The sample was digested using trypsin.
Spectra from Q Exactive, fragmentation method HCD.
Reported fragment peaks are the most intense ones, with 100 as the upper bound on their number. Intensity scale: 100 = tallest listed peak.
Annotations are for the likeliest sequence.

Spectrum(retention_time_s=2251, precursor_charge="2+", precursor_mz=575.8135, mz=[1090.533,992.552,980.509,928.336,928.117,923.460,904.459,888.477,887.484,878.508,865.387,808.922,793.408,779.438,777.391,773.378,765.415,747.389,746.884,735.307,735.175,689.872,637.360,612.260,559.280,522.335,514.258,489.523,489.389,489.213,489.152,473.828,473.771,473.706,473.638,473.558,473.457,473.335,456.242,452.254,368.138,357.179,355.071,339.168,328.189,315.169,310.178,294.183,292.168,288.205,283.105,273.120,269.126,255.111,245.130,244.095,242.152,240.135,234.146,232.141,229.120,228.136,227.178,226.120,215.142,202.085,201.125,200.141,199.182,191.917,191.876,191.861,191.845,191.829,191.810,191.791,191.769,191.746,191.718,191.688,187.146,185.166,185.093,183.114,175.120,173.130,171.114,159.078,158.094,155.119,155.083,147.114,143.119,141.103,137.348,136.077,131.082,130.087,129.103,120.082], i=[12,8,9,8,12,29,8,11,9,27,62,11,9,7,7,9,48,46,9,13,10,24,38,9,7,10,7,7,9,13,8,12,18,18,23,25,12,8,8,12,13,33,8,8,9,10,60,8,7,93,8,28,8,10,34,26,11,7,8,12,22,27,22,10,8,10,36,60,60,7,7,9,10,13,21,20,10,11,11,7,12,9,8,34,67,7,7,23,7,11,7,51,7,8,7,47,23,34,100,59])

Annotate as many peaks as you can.
147.11 y1 +K
310.18 y2 +Y
522.34 y4 +LV
637.36 y5 +D
765.42 y6 +Q
878.51 y7 +L
992.55 y8 +N
159.08 b2 +AS
273.12 b3 +N
514.26 b5 +LQ
129.10 y1-H2O
130.09 y1-NH3
292.17 y2-H2O
255.11 b3-H2O
612.26 b6-NH3
131.08 a2
245.13 a3
315.17 int SNL
328.19 int DLV
357.18 int LQD
136.08 imm(Y)

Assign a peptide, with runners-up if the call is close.
ASNLQDLVYK
Match probability: 99%